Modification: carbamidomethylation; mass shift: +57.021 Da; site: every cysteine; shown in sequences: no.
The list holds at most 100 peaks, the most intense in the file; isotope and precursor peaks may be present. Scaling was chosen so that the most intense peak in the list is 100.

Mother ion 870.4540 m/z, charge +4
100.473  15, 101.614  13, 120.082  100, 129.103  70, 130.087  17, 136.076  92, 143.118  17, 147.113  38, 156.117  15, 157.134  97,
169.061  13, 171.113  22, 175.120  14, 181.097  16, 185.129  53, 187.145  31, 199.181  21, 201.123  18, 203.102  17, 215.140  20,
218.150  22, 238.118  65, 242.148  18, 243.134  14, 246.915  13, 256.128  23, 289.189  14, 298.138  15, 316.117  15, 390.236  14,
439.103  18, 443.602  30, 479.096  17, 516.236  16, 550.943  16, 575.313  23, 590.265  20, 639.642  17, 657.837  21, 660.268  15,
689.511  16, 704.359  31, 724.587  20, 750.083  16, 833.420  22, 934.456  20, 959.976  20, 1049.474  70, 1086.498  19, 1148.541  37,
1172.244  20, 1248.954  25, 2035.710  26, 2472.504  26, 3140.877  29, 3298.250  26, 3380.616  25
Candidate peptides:
1) IAFDSIEIDAKEYLIGPTAVALVDTEEANTAAK (0.90)
Modified residues: none
Chemical formula: C155H248N36O54
Precursor mass error: +2.9 ppm
Cleavages seen: 10 of 32
From protein: Large ribosomal subunit protein uL10 (rplJ, A0A0B7GYU5)
Precursor neutral mass: 3477.787 Da
Peak annotations: 147.113 = y1; 218.150 = y2; 289.189 = y3; 390.236 = y4; 575.313 = y6; 704.359 = y7; 934.456 = y9; 1049.474 = y10; 1148.541 = y11; 185.129 = b2; 129.103 = y1-H2O; 130.087 = y1-NH3; 201.123 = y2-NH3; 657.837 = b12-H2O(2+); 157.134 = a2; 143.118 = int IG-CO; 171.113 = int IG; 215.140 = int IE-CO; 238.118 = int GPT-H2O; 243.134 = int IE; 256.128 = int GPT; 120.082 = immonium F; 136.076 = immonium Y

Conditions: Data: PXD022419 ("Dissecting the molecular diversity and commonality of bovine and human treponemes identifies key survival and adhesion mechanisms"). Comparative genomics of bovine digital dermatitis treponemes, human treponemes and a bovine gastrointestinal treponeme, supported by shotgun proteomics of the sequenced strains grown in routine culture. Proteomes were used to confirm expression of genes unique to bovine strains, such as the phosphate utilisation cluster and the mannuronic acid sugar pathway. Sample conditions: material: cell pellet. The protein sample was treated with trypsin for digestion. Data were collected on Q Exactive.